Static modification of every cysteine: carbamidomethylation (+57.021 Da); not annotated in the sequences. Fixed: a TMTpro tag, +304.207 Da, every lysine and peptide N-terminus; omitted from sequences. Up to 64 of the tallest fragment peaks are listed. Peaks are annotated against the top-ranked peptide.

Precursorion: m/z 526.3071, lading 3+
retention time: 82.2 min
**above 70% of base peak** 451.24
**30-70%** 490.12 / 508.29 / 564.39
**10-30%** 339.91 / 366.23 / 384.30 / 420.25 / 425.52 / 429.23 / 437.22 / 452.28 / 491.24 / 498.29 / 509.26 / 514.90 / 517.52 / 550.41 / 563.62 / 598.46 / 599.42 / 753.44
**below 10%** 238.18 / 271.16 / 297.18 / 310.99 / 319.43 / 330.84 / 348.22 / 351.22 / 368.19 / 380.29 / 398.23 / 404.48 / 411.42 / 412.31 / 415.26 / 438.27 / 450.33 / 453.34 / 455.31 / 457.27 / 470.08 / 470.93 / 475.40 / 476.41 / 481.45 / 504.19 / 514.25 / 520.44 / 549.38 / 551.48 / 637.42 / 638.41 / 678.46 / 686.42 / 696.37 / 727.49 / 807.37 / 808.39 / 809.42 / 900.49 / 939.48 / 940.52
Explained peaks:
y1 +K: 451.24
y2 +M(ox): 598.46
y5(2+) +GFP: 450.33
b3 +YLP: 678.46
b4(2+) +G: 368.19
b6(2+) +FP: 490.12
y1+i: 452.28
y2+i: 599.42
Proposed sequence: YLPGFPM(ox)K (fair, 70%) / GIPNYEFK with an M+1 precursor (speculative, 10%)

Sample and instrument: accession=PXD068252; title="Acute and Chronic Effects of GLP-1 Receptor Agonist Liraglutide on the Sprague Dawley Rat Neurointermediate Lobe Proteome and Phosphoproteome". Organism: Rattus norvegicus. Trypsin digestion, TMTpro 16-plex labelling, high pH reversed-phase fractionation (20 fractions), optional TiO2/FeNTA phosphopeptide enrichment, nano-LC-MS/MS on Orbitrap Fusion Lumos. Experimental condition: material: neurointermediate lobe of pituitary; strain: Sprague Dawley; fraction: 12. Digestion enzyme: trypsin. The fragmentation method was CID, and the measurements were made on Orbitrap Fusion Lumos. The fragment scans are low resolution (about ±0.5 m/z).